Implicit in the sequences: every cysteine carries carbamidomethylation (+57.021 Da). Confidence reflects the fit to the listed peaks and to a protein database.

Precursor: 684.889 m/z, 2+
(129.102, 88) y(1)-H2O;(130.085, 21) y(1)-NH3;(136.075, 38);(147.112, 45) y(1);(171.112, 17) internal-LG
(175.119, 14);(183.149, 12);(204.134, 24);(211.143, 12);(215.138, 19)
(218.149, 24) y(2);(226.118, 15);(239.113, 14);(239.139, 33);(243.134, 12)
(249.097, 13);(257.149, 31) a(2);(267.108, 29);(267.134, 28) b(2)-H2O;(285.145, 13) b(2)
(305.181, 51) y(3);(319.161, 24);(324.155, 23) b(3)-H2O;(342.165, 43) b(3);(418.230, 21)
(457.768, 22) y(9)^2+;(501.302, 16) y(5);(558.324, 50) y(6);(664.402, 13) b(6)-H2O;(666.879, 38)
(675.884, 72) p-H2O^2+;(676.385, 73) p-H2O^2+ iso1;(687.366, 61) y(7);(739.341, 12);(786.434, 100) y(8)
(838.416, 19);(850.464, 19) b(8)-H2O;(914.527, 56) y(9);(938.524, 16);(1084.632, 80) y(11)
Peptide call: [Acetyl]-ELGLKVEGPVSAK (toss-up, 55%)
Neutral mass: 1367.763 Da

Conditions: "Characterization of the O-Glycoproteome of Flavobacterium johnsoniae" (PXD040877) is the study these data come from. The specimen is from Flavobacterium johnsoniae UW101. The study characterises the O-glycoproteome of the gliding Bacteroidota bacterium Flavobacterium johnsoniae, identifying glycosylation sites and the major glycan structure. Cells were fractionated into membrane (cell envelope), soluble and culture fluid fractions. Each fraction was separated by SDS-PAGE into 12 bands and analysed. Recorded for this sample: strain: UW101; extract: SDS-PAGE gel bands, trypsin digest. Digest: trypsin. MS used: Orbitrap Fusion Lumos.